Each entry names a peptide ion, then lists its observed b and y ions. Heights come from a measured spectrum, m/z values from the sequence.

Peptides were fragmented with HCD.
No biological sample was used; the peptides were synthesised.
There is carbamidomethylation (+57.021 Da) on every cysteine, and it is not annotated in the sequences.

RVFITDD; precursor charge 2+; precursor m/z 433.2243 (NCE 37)
134.045	55	y1
249.072	37	y2
256.177	16	b2
350.119	4	y3
403.245	100	b3
516.329	42	b4
617.377	14	b5
732.404	25	b6

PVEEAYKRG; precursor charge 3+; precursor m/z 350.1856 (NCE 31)
197.128	30	b2
232.140	25	y2
262.153	12	y4 2+
297.672	17	y5 2+
326.171	25	b3
360.235	100	y3
362.193	10	y6 2+
409.208	5	b7 2+
426.714	15	y7 2+
455.214	20	b4
476.248	13	y8 2+
523.299	81	y4
594.336	88	y5
723.378	98	y6
817.409	4	b7
852.421	67	y7

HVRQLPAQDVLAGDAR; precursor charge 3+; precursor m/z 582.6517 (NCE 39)
175.119	29	y1
237.135	10	b2
245.124	2	y5 2+
246.156	100	y2
261.151	9	b4 2+
317.693	23	b5 2+
361.183	2	y3
366.219	18	b6 2+
393.236	5	b3
401.738	16	b7 2+
418.204	8	y4
465.767	10	b8 2+
489.242	32	y5
521.294	13	b4
523.281	53	b9 2+
572.815	5	b10 2+
602.326	39	y6
634.378	35	b5
701.394	19	y7
802.468	17	b7
804.944	3	y15 2+
816.421	18	y8
930.527	3	b8
944.480	6	y9
1015.517	5	y10
1045.554	26	b9
1112.569	2	y11
1144.622	2	b10

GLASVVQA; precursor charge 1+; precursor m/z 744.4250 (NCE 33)
171.113	70	b2
218.114	98	y2
242.150	80	b3
317.182	80	y3
329.182	88	b4
428.250	100	b5
503.282	5	y5
527.319	30	b6
655.377	5	b7

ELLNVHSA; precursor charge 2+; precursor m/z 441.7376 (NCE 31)
177.087	7	y2
243.134	20	b2
314.146	100	y3
320.674	5	y6 2+
413.214	24	y4
527.257	75	y5
640.341	50	y6

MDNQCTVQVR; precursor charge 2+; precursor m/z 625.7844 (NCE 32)
175.119	33	y1
247.075	28	b2
274.187	26	y2
361.118	18	b3
381.700	2	y6 2+
402.246	51	y3
445.729	3	y7 2+
489.176	12	b4
501.314	33	y4
502.751	4	y8 2+
602.362	64	y5
649.207	3	b5
762.393	100	y6
890.451	30	y7
1004.494	22	y8
1119.521	20	y9

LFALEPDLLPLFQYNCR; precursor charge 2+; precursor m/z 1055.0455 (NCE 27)
175.119	2	y1
261.160	18	b2
332.197	36	b3
445.281	5	b4
549.263	3	y8 2+
574.324	6	b5
612.256	2	y4
740.314	5	y5
768.387	7	y12 2+
887.383	6	y6
998.503	3	y16 2+
1097.520	92	y8
1210.604	15	y9
1323.688	12	y10
1438.715	2	y11
1535.767	100	y12
1664.810	15	y13
1777.894	2	y14

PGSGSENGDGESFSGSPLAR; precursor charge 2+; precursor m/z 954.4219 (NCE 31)
155.081	16	b2
175.119	25	y1
242.114	16	b3
246.156	14	y2
299.135	8	b4
386.167	4	b5
456.293	50	y4
515.210	25	b6
543.325	16	y5
600.346	29	y6
629.253	16	b7
686.274	4	b8
687.378	46	y7
801.301	39	b9
834.447	25	y8
877.385	3	y18 2+
905.896	9	y19 2+
921.479	66	y9
987.365	11	b11
1050.521	16	y10
1074.397	3	b12
1107.543	100	y11
1222.570	18	y12
1279.591	65	y13
1393.634	43	y14
1452.551	3	b16
1522.677	15	y15
1609.709	8	y16
1666.730	8	y17

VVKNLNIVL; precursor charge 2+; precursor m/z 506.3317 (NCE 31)
132.102	25	y1
199.144	18	b2
231.170	50	y2
327.239	2	b3
334.708	40	b6 2+
391.250	19	b7 2+
441.282	5	b4
554.366	9	b5
668.409	91	b6
781.493	100	b7
813.519	17	y7
880.561	7	b8
912.588	2	y8

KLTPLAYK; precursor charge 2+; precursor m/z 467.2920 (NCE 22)
591.350	40	y5
692.398	100	y6
787.471	20	b7
805.482	100	y7

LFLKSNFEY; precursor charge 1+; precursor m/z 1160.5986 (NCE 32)
261.160	100	b2
374.244	13	b3
502.339	7	b4
589.371	23	b5
703.414	9	b6
787.362	22	y6
850.482	7	b7
900.446	7	y7
979.525	4	b8
1047.515	2	y8

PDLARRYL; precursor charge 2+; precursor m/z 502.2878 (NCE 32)
132.102	3	y1
213.087	13	b2
326.171	3	b3
339.706	36	y5 2+
355.209	10	b6 2+
396.248	100	y6 2+
397.208	3	b4
436.741	2	b7 2+
451.266	4	y3
453.761	6	y7 2+
678.405	1	y5

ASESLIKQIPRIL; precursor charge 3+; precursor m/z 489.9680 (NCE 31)
159.076	25	b2
370.245	7	y6 2+
434.292	17	y7 2+
490.834	7	y8 2+
498.340	100	y4
547.376	10	y9 2+
590.892	37	y10 2+
601.319	10	b6
611.424	20	y5
655.414	60	y11 2+
698.930	87	y12 2+
739.482	35	y6
857.473	15	b8
867.577	28	y7
980.661	7	y8